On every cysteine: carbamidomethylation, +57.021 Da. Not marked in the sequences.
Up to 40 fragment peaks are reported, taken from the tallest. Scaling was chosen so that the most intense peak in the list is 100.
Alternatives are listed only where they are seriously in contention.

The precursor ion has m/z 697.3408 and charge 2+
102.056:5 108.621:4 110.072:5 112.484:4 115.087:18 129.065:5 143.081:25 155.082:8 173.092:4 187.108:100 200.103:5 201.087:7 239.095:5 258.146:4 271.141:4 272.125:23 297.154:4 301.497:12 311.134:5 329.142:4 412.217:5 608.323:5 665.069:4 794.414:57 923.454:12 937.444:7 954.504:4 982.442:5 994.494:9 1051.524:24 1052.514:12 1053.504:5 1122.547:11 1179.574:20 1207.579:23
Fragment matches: y2 = 187.108, y8 = 794.414, b2 = 143.081, y11 = 1051.524, b3 = 272.125, b13 = 1207.579, a13 = 1179.574, a2 = 115.087, y9 = 923.454, y12 = 1122.547, y10 = 994.494, internal-PG = 155.082, internal-AE = 201.087, y5 = 412.217, internal-AGA = 200.103, Imm-E = 102.056, internal-AG = 129.065, b10 = 982.442, internal-AE-CO = 173.092, y4-H2O = 297.154, y3 = 258.146
Peptide: AAEAGAEPREPGAPA
Probability: 0.99
Competing matches: n/a
Mods: none
Matched intensity: 82%
Bonds covered: 9 of 14
Precursor neutral mass: 1392.667 Da

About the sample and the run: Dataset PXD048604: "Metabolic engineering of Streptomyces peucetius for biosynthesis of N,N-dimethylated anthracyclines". Taxon: Streptomyces peucetius subsp. caesius. Proteins were subjected to digestion with trypsin. Setup: Q Exactive HF, HCD.